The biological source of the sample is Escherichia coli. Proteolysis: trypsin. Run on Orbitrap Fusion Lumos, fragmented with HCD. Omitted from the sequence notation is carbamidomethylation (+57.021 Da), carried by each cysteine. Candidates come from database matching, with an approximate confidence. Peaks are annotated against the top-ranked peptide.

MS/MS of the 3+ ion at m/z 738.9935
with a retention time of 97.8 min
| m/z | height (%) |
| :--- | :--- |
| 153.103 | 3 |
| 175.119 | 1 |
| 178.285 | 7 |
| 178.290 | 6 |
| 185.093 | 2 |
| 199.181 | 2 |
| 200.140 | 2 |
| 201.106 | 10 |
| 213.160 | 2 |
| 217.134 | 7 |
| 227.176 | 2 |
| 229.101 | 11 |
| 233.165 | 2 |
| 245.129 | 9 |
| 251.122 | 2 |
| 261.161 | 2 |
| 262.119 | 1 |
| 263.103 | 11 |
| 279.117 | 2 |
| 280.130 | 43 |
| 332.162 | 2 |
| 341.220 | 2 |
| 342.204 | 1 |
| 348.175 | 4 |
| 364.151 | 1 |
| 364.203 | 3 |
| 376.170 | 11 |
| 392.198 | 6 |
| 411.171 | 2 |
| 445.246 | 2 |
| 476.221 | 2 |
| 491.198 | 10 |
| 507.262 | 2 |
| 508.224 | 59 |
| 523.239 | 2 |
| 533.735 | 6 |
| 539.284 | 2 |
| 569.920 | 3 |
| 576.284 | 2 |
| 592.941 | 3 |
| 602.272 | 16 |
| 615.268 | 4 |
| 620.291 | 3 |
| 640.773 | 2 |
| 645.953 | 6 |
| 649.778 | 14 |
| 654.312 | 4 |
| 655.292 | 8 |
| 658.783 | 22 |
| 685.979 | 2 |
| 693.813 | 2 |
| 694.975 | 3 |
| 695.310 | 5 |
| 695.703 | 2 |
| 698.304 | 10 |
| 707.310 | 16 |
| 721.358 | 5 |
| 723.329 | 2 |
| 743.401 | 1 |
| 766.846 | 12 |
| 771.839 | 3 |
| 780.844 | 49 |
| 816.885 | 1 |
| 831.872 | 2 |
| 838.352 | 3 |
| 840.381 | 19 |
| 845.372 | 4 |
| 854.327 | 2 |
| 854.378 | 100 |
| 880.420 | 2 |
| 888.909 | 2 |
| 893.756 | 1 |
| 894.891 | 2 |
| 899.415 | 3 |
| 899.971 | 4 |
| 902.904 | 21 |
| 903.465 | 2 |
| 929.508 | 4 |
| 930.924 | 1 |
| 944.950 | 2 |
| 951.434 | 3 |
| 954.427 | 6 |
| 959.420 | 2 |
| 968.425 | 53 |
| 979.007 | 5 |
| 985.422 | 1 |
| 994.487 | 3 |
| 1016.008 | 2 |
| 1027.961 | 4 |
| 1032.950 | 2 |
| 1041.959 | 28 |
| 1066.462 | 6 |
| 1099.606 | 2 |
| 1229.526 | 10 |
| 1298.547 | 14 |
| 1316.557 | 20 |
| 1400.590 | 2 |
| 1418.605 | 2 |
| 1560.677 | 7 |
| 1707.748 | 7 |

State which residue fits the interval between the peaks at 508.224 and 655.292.
Here the gap is 147.068, a match for phenylalanine (F) with its residue mass of 147.068.

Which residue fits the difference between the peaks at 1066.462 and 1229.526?
The spacing of 163.064 matches tyrosine (Y), whose residue mass is 163.063.

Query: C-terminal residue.
That is asparagine (N).

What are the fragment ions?
185.093 -> internal SP, 201.106 -> internal PM-CO, 217.134 -> internal PF-CO, 229.101 -> internal PM, 245.129 -> internal PF, 251.122 -> internal MF-CO, 262.119 -> y2-H2O, 263.103 -> y2-NH3, 279.117 -> internal MF, 280.130 -> y2, 332.162 -> internal SPF, 376.170 -> internal FPM, 392.198 -> internal PFF, 411.171 -> y3, 476.221 -> b8++, 491.198 -> y4-NH3, 508.224 -> y4, 523.239 -> internal FFPM, 533.735 -> b9++, 615.268 -> b10++, 620.291 -> internal PFFPM, 649.778 -> b11-H2O++, 655.292 -> y5, 658.783 -> b11++, 698.304 -> b12-H2O++, 707.310 -> b12++, 723.329 -> b6, 771.839 -> b13-H2O++, 780.844 -> b13++, 838.352 -> b7, 845.372 -> b14-H2O++, 854.378 -> b14++, 899.415 -> y7, 902.904 -> b15++, 951.434 -> b8, 959.420 -> b16-H2O++, 968.425 -> b16++, 1032.950 -> b17-H2O++, 1041.959 -> b17++, 1066.462 -> b9, 1229.526 -> b10, 1298.547 -> b11-H2O, 1316.557 -> b11, 1560.677 -> b13, 1707.748 -> b14

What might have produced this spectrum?
GDIHYHDLDYSPFFPMFN
Estimated confidence: confident, 99%
Other contenders: none found